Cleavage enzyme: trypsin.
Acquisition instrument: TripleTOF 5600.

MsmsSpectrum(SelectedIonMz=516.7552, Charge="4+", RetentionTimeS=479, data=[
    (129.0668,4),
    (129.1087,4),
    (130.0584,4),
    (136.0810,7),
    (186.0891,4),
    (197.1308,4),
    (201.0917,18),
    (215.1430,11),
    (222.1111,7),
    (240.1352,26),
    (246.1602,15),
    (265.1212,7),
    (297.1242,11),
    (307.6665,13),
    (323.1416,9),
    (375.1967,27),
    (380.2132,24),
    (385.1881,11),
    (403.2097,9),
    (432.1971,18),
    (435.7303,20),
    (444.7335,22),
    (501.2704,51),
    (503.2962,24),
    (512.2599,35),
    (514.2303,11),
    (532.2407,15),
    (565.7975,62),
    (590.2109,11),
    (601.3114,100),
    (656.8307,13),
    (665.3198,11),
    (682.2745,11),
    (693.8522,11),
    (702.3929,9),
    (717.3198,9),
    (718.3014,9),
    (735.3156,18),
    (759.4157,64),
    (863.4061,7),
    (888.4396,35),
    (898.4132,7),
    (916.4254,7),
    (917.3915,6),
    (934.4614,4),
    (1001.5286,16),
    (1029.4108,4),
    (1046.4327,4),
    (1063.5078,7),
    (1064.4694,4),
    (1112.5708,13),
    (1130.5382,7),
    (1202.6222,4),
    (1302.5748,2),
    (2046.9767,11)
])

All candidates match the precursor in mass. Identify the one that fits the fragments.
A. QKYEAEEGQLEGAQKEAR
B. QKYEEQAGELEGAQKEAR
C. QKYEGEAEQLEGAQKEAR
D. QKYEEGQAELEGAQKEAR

Candidate D. The number of matched b and y ions is 12 for A, 14 for B, 12 for C and 17 for D.

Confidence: 99%
Identified fragments: 601.3114 [y11++], 759.4157 [y7], 565.7975 [y10++], 501.2704 [y9++], 512.2599 [precursor-H2O++++], 888.4396 [y8], 375.1967 [y3], 240.1352 [b2-NH3], 503.2962 [y4], 380.2132 [y7++], 444.7335 [y8++], 435.7303 [y8-H2O++], 432.1971 [b7++], 1001.5286 [y9], 532.2407 [b9++], 246.1602 [y2], 656.8307 [y12-NH3++], 307.6665 [y5-NH3++], 1112.5708 [y10-H2O], 693.8522 [y13++], 702.3929 [y6], 717.3198 [b13++], 718.3014 [b6-NH3], 916.4254 [b8-H2O], 863.4061 [b7], 917.3915 [b8-NH3], 129.0668 [int. GA], 1046.4327 [b9-NH3], 186.0891 [int. GQ]